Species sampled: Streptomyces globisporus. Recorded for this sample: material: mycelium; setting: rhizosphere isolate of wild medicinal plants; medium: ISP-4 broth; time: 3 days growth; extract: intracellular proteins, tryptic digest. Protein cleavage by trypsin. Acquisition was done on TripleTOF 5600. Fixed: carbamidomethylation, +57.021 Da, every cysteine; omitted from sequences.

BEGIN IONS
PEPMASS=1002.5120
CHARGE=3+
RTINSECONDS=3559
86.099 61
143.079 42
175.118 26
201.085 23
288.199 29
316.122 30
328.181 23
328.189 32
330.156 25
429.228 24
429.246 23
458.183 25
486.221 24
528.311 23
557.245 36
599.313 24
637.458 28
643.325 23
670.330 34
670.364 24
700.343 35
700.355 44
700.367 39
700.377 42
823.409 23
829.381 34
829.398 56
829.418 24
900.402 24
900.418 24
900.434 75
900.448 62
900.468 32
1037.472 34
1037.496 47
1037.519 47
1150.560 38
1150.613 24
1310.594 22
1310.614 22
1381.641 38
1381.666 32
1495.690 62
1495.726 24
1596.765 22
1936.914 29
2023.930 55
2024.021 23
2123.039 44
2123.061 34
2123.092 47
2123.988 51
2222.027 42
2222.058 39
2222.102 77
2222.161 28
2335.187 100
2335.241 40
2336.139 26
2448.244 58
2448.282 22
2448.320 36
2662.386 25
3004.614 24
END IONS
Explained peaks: 175.12 (y1) | 288.20 (y2) | 643.33 (y5) | 700.37 (y6) | 829.40 (y7) | 900.45 (y8) | 1037.50 (y9) | 1150.56 (y10) | 1310.61 (y11) | 1381.64 (y12) | 1495.69 (y13) | 1596.77 (y14) | 2123.99 (y19) | 2336.14 (y21) | 143.08 (b2) | 458.18 (b5) | 557.25 (b6) | 670.33 (b7) | 86.10 (Imm-L/I)
Potential peptides: {"AAAEDVLLVVSELVTNACLHAEGPEELR": "90%"}
PTMs: only the fixed ones
Theoretical neutral mass: 3004.5176 Da
Backbone bonds with an ion: 17 of 27
Observed mass: 3004.514 Da
Order not fixed by the main ion series: A3-D5, L8-V9, V10-V14, P24-E26